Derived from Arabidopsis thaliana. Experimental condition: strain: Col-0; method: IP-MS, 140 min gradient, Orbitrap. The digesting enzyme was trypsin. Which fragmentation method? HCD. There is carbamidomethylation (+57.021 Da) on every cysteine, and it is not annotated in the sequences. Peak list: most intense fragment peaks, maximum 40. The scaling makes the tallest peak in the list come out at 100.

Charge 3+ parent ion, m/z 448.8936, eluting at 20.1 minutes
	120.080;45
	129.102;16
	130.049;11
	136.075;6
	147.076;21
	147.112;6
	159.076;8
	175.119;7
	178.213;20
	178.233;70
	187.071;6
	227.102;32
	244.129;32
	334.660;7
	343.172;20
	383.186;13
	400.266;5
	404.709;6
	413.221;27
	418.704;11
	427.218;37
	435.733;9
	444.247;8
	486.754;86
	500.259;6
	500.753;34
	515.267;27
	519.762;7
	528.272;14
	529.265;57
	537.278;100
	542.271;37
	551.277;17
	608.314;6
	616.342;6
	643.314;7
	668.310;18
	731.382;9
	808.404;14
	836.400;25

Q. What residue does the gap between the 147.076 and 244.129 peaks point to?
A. They sit 97.053 apart, and that matches proline (P) (residue mass 97.053).

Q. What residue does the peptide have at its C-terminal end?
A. Glutamine (Q)

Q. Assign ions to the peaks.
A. 147.076 is y1, 244.129 is y2, 187.071 is b2, 343.172 is b3, 427.218 is b8 2+, 500.753 is b9 2+, 551.277 is b10 2+, 130.049 is y1-NH3, 227.102 is y2-NH3, 643.314 is y6-NH3, 668.310 is b6-NH3, 334.660 is b6-NH3 2+, 383.186 is b7-NH3 2+, 836.400 is b8-NH3, 418.704 is b8-NH3 2+, 542.271 is b10-H2O 2+, 159.076 is a2, 120.080 is imm. F

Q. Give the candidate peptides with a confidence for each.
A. GERGERPAFTPQ
Confidence in the match: near certain, 99%